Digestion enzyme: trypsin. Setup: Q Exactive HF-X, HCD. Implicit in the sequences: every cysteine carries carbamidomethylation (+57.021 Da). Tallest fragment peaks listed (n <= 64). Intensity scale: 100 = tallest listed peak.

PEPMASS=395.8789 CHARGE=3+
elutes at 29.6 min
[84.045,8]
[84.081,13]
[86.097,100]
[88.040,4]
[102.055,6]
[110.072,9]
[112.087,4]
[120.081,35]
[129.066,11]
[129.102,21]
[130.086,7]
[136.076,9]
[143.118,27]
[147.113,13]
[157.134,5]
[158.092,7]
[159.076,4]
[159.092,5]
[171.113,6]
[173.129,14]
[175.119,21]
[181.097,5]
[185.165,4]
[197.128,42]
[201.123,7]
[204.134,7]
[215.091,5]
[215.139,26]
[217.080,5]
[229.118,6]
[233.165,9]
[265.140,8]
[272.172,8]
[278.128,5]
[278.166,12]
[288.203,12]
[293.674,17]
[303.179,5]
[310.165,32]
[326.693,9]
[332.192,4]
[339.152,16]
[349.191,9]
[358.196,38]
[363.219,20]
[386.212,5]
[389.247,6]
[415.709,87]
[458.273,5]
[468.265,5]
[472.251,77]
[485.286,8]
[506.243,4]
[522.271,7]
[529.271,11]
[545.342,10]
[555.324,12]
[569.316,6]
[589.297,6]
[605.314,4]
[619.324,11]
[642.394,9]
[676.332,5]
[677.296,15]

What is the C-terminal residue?
Residue: arginine (R).

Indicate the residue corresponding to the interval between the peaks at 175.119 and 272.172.
The difference is 97.053, which corresponds to proline (P), residue mass 97.053.

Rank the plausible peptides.
EILDETGRPR
Confidence: confident
Alternative assignments: none

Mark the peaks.
ion	m/z
E-H2O immonium	84.045
L/I immonium	86.097
D immonium	88.040
a1	102.055
R-NH3 immonium	112.087
y1-NH3	158.092
internal-TG	159.076
y1	175.119
internal-LD-CO	201.123
a2	215.139
internal-LD	229.118
y2	272.172
y5(2+)	293.674
y6-H2O(2+)	349.191
y6(2+)	358.196
y7(2+)	415.709
y4-NH3	468.265
y8(2+)	472.251
y5-NH3	569.316